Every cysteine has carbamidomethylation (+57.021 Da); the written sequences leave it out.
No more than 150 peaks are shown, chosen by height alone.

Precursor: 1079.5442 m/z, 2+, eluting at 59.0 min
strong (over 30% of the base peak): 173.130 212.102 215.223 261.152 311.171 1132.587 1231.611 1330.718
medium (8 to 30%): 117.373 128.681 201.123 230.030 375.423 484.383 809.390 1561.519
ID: SISDDPNVVVQNCITAAINK (60%)
Identified fragments: 173.130: a2, 201.123: b2, 261.152: y2, 311.171: PNV internal, 1132.587: y10, 1330.718: y12

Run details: The sample originates from Mycobacterium tuberculosis. Proteogenomic and multi-omics characterisation of Mycobacterium tuberculosis strain RUS_B0, a representative of the Beijing B0/W148 cluster, compared with reference strain H37Rv. Label-free proteomics of cultured cells was combined with genome and RNA-seq data to find expression differences, correct gene start sites and identify new genes; the H37Rv proteome came from a separate dataset. Recorded for this sample: material: cells; medium: Middlebrook 7H9 with OADC; extract: whole-cell lysate, in-gel trypsin digest. The peptides come from proteins digested with trypsin. Source instrument: Q Exactive.